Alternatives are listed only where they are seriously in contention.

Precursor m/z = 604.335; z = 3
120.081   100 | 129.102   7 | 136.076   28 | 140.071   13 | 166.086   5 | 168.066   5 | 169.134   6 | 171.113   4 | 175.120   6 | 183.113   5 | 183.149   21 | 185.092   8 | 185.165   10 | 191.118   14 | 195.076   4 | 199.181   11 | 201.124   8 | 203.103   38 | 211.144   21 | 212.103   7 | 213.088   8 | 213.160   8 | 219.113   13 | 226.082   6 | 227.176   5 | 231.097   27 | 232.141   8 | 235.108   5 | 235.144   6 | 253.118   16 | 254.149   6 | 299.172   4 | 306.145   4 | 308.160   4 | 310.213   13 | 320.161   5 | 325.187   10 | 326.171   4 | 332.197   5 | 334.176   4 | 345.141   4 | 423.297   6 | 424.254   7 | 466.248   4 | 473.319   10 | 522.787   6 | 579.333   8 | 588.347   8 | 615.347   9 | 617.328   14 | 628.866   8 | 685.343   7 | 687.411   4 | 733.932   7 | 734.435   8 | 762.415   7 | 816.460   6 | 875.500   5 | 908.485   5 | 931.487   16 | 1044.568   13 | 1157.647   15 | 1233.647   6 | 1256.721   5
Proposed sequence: TENPLVLIDEVDKIGR
P(correct): 99%
Modifications: none; Molecular formula: C79H135N21O27; Bond coverage: 12 of 15; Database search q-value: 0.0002; Protein match: Lon protease homolog, mitochondrial (Lonp1, Q8CGK3); Residues: 571-586; Protein's organism: Mus musculus; Observed mass: 1809.983 Da; Residues whose order the peaks leave open: T1-E2, P4-L5, K13-I14
Peaks accounted for: y1 175.120 | a2 203.103 | b2-H2O 213.088 | b2 231.097 | y2 232.141 | internal PLV 310.213 | internal NPL 325.187 | b3 345.141 | internal PLVL 423.297 | internal NPLV 424.254 | y8++ 466.248 | y4 473.319 | y9++ 522.787 | y10++ 579.333 | y5 588.347 | y11++ 628.866 | y6 687.411 | y13++ 733.932 | y13++ M+1 734.435 | y7 816.460 | y8 931.487 | y9 1044.568 | y10 1157.647 | y11 1256.721

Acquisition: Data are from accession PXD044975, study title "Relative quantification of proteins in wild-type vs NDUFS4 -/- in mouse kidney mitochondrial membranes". Species of origin: Mus musculus. Conditions of this sample: material: kidney mitochondrial membranes; genotype: wild type; health: healthy; time: age 4-5 weeks. The enzyme used for digestion was trypsin. The spectra come from Q Exactive HF, and fragmentation was by HCD.